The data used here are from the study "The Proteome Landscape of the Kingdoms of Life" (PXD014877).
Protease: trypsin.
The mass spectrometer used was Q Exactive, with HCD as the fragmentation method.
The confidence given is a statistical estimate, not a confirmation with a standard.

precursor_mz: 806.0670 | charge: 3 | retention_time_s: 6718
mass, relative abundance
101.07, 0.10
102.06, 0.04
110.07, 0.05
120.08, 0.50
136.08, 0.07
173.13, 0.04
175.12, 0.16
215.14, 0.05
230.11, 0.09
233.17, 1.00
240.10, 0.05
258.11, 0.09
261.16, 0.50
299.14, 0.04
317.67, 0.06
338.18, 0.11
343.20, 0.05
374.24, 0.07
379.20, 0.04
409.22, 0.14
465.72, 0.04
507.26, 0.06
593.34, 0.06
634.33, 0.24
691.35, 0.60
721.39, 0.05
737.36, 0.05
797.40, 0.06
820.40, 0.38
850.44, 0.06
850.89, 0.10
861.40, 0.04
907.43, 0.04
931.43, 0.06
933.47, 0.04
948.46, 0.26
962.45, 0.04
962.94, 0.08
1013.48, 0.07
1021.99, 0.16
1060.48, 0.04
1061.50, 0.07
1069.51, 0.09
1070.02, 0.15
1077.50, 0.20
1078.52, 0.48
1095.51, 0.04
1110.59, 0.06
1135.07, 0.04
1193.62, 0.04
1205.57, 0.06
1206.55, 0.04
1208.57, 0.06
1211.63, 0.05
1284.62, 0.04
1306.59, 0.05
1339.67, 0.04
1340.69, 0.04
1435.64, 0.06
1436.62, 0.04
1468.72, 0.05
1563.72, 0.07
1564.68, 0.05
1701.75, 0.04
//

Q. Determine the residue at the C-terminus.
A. Arginine (R).

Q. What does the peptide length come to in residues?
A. It contains 20 residues.

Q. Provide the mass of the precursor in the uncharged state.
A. 2415.179 Da, which is the difference m/z − 1.00728 multiplied by 3.

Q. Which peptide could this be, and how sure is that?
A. {"FILTQLHQETQEQEGPQAYR": 0.99}

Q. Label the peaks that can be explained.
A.
ion	m/z
a2	233.17
y6	691.35
b2	261.16
immonium F	120.08
y18++	1078.52
y7	820.40
y8	948.46
y5	634.33
y9	1077.50
y1	175.12
y17++	1021.99
y18-NH3++	1070.02
y3	409.22
y2	338.18
y14++	850.89
immonium Q	101.07
internal TQ	230.11
y18-H2O++	1069.51
internal QE	258.11
y16-NH3++	962.94
immonium Y	136.08
y17-NH3++	1013.48
b3	374.24
y5++	317.67
b9	1110.59
y12	1435.64
y8-NH3	931.43
internal LT	215.14
internal QE-H2O	240.10
y11	1306.59
internal LTQ	343.20
immonium H	110.07
y15++	907.43
y19++	1135.07
y16-H2O++	962.45
y8-H2O++	465.72
y9-NH3	1060.48
b10-H2O	1193.62
immonium E	102.06